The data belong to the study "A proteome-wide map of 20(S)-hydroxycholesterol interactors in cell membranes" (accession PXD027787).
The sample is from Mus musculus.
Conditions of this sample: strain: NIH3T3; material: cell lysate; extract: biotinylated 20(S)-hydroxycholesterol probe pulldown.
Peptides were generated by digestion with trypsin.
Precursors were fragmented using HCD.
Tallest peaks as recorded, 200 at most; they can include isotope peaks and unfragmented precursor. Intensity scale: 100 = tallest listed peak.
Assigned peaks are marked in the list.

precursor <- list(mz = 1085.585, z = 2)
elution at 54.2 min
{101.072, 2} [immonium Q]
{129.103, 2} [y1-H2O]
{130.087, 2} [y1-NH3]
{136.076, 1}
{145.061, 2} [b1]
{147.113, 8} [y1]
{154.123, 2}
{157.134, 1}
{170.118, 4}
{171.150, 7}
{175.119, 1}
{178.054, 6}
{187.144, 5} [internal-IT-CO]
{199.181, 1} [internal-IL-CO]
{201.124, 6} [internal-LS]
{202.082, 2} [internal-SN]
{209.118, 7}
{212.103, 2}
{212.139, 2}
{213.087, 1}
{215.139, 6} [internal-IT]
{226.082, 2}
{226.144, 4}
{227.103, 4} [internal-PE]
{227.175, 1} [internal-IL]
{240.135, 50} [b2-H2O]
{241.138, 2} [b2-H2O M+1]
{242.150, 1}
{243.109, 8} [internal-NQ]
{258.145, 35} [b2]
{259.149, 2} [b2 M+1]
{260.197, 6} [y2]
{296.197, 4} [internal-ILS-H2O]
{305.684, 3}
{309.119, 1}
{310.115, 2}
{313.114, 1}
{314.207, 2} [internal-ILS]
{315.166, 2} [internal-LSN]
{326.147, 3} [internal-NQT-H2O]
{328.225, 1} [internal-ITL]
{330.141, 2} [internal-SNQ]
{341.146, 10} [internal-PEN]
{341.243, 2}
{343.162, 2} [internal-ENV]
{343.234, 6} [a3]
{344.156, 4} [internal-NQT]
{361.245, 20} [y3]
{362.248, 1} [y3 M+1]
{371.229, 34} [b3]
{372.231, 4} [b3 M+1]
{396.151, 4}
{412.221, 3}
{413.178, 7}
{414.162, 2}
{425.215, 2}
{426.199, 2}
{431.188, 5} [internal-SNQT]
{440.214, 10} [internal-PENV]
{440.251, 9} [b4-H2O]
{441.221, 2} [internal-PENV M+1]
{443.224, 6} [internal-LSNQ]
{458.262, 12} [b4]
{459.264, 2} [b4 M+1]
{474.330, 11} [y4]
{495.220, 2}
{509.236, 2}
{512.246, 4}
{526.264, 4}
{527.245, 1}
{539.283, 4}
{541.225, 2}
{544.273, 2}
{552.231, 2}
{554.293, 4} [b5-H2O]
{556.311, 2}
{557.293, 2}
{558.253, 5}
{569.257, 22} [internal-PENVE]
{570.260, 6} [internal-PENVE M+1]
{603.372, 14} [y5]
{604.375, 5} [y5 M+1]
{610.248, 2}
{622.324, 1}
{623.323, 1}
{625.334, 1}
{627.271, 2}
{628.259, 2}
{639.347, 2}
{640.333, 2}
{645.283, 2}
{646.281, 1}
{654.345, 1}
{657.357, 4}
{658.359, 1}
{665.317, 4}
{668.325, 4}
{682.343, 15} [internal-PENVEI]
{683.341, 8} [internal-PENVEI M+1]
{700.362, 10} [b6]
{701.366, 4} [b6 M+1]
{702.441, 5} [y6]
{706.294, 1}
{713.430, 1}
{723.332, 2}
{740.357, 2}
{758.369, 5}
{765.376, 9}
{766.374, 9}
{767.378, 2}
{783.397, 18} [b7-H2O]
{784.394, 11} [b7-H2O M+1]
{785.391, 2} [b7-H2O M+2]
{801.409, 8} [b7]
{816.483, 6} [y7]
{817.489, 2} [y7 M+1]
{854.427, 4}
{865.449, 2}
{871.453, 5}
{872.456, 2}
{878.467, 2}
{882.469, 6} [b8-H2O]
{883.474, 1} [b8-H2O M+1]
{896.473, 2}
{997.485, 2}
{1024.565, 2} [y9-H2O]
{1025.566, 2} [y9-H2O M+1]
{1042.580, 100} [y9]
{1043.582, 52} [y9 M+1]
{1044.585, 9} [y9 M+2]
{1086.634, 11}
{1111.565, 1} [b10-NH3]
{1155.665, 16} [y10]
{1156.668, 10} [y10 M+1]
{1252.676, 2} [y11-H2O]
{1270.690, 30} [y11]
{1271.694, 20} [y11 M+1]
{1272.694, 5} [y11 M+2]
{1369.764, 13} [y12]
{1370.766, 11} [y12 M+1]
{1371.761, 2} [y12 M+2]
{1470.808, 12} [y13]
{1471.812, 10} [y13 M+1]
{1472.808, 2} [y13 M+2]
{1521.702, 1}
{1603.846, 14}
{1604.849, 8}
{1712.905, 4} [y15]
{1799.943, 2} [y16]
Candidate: [Carbamyl]-TILSNQTVDIPENVEITLK
Reliability: 0.90
Calculated mass: 2169.1529 Da
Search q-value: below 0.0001